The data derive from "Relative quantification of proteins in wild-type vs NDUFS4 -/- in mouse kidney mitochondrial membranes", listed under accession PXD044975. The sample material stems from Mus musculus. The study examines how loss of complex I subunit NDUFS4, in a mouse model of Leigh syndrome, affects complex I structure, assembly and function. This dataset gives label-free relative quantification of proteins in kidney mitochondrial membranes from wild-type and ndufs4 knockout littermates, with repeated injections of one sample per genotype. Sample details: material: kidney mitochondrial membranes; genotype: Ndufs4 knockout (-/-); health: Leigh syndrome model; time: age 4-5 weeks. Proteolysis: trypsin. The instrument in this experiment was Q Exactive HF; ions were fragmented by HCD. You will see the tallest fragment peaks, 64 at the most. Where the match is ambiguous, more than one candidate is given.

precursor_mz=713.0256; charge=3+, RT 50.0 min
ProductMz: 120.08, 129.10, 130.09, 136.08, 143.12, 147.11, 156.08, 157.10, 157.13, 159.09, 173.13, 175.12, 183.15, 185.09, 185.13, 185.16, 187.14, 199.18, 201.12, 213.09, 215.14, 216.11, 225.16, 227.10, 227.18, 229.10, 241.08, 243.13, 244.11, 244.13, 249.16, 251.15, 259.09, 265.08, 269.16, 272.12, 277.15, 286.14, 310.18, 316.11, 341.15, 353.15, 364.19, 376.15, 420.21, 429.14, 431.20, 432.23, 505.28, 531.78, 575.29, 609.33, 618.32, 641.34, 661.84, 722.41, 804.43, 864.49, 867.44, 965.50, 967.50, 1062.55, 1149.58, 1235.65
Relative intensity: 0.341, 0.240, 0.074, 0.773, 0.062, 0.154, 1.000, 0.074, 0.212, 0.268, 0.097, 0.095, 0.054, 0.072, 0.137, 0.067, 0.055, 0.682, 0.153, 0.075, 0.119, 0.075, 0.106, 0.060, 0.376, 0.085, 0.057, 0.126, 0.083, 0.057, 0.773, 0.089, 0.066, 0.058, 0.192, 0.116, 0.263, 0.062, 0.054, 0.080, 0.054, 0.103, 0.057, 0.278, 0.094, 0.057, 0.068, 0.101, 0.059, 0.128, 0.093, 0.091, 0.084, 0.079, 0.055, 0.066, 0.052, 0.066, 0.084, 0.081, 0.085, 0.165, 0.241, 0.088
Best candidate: ILEEGMAASPEHIDVIYLH
Certainty: 90%
Elemental formula: C96H149N23O30S | Explained intensity: 37% | Backbone bonds with an ion: 7 of 18 | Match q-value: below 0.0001 | Organism: Mus musculus | Measured neutral mass: 2136.055 Da | Peptide ends: one end was not made by the enzyme
Peak annotations:
156.08 → y1
136.08 → immonium Y
199.18 → a2
227.18 → b2
269.16 → y2
432.23 → y3
609.33 → y10-H2O²⁺
251.15 → y2-H2O
1235.65 → y10
618.32 → y10²⁺
316.11 → internal EEG
505.28 → y8²⁺
661.84 → y11²⁺